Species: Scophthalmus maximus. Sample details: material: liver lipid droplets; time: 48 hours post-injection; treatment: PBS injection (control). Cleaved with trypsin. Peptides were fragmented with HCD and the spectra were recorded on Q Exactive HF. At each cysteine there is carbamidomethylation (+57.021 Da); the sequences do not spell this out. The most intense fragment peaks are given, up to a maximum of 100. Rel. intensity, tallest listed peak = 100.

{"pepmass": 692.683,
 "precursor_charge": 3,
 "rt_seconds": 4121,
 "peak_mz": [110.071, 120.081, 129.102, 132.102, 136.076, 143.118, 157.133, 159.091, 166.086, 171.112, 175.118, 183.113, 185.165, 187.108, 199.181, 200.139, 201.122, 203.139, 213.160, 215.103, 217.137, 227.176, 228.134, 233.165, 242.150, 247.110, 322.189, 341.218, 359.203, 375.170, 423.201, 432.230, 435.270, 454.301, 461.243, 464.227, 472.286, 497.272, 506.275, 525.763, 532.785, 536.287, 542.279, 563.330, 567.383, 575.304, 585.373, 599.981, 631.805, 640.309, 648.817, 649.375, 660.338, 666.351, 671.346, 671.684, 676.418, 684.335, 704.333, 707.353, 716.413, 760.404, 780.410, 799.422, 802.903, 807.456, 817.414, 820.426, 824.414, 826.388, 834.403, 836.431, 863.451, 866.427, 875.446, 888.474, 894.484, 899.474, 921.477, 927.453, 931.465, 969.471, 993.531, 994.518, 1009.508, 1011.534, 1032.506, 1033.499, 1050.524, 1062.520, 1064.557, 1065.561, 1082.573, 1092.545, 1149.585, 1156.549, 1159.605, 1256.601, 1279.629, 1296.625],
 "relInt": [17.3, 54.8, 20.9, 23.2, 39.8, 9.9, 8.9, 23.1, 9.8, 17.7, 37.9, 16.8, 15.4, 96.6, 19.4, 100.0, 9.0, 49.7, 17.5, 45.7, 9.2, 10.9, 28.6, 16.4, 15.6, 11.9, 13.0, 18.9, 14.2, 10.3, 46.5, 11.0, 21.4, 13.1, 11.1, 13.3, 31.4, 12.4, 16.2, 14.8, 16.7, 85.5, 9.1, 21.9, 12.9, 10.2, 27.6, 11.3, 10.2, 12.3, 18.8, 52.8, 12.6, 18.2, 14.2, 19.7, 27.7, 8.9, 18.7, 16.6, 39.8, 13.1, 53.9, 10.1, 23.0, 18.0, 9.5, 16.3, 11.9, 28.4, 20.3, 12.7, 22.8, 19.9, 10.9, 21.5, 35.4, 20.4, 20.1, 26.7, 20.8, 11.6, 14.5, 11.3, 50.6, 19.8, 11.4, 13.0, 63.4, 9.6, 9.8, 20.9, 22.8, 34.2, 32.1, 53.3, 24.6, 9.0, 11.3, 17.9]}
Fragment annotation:
175.118,y1 +R
423.201,y3 +TM(+15.99)
536.287,y4 +L
649.375,y5 +L
780.410,y6 +M
927.453,y7 +M(+15.99)
464.227,y7^2
1256.601,y10 +TEV
931.465,y15^2
215.103,b2 +DV
707.353,b6
820.426,b7 +L
921.477,b8 +T
461.243,b8^2
1050.524,b9 +E
525.763,b9^2
1149.585,b10 +V
575.304,b10^2
1296.625,b11 +M(+15.99)
648.817,b11^2
359.203,y3-CH4SO
472.286,y4-CH4SO
585.373,y5-CH4SO
716.413,y6-CH4SO
863.451,y7-CH4SO
432.230,y7-CH4SO^2
866.427,y14-NH3^2
899.474,y15-CH4SO^2
1032.506,b9-H2O
1033.499,b9-NH3
640.309,b11-NH3^2
187.108,a2
671.346,p-CH4SO^3
341.218,int VIQ
110.071,imm(H)
671.684,p-CH4SO^3+i
Best hit: DVIQNHLTEVM(+15.99)MLLTM(+15.99)R [99%]
Calculated mass: 2075.0214 Da | Share of listed intensity explained: 44% | Backbone bonds with an ion: 11 of 16 | Order not fixed by the main ion series: D1-V2, I3-H6, T15-M16